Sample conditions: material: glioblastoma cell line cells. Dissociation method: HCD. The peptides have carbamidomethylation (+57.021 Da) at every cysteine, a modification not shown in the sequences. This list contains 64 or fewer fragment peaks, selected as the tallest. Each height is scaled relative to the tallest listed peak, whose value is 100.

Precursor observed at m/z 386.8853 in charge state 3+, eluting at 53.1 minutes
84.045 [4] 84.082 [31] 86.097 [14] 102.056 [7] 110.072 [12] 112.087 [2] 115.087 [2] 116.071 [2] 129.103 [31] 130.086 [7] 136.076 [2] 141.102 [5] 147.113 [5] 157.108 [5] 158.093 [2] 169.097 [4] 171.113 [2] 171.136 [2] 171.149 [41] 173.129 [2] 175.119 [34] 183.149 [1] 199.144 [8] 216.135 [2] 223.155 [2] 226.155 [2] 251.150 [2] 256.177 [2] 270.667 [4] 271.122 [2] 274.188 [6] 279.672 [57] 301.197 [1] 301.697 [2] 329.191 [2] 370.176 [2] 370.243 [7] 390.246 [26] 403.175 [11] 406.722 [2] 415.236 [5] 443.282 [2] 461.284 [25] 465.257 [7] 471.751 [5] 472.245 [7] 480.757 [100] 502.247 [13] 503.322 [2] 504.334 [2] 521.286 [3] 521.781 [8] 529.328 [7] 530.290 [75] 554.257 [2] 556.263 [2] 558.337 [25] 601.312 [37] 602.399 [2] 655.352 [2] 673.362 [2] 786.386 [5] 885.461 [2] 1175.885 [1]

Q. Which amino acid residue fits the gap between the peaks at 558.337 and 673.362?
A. The gap amounts to 115.025; the matching residue is aspartate (D) at residue mass 115.027.

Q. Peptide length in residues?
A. 10 residues in total.

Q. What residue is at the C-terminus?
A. R = arginine.

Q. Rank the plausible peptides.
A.
#1 VVMRDPASKR (99%)

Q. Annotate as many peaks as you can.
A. 175.119 is y1 | 390.246 is y3 | 461.284 is y4 | 558.337 is y5 | 279.672 is y5(2+) | 673.362 is y6 | 415.236 is y7(2+) | 480.757 is y8(2+) | 530.290 is y9(2+) | 199.144 is b2 | 601.312 is b5 | 157.108 is y1-H2O | 158.093 is y1-NH3 | 270.667 is y5-H2O(2+) | 655.352 is y6-H2O | 406.722 is y7-NH3(2+) | 471.751 is y8-H2O(2+) | 472.245 is y8-NH3(2+) | 521.286 is y9-H2O(2+) | 521.781 is y9-NH3(2+) | 171.149 is a2 | 141.102 is int PA-CO | 169.097 is int PA | 216.135 is int SK | 403.175 is int MRD | 502.247 is int VMRD | 84.082 is imm. K-NH3 | 112.087 is imm. R-NH3